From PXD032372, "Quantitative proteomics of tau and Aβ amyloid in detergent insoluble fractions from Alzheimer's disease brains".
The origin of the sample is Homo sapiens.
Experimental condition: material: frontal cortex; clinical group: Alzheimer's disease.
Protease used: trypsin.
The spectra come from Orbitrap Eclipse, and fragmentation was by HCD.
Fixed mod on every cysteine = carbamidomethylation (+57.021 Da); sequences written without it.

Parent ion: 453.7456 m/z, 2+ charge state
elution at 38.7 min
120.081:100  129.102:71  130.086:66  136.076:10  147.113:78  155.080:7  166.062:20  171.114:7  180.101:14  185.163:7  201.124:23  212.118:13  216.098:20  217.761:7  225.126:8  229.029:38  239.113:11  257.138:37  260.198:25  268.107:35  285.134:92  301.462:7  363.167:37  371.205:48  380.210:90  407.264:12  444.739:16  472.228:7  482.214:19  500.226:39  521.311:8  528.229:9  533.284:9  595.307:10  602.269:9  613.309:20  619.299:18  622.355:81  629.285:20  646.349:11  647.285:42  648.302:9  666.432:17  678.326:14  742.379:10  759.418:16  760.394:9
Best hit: FHTNFLK [firm]
Mods: none
Chemical formula: C44H63N11O10
Theoretical neutral mass: 905.4759 Da
Precursor mass error: +0.8 ppm
Intensity explained: 76%
Bond coverage: 6 of 6
Taxon: Homo sapiens
Neutral mass: 905.477 Da
Residues whose order the peaks leave open: none
Identified fragments: {"immonium F": 120.081, "y1-H2O": 129.102, "y1-NH3": 130.086, "y1": 147.113, "int TN": 216.098, "int HT": 239.113, "a2": 257.138, "y2": 260.198, "b2": 285.134, "int TNF": 363.167, "y6-H2O++": 371.205, "y6++": 380.210, "y3": 407.264, "precursor-H2O++": 444.739, "a4": 472.228, "b4-H2O": 482.214, "b4": 500.226, "y4": 521.311, "a5": 619.299, "y5": 622.355, "b5-H2O": 629.285, "b5": 647.285, "b6-H2O": 742.379, "y6": 759.418}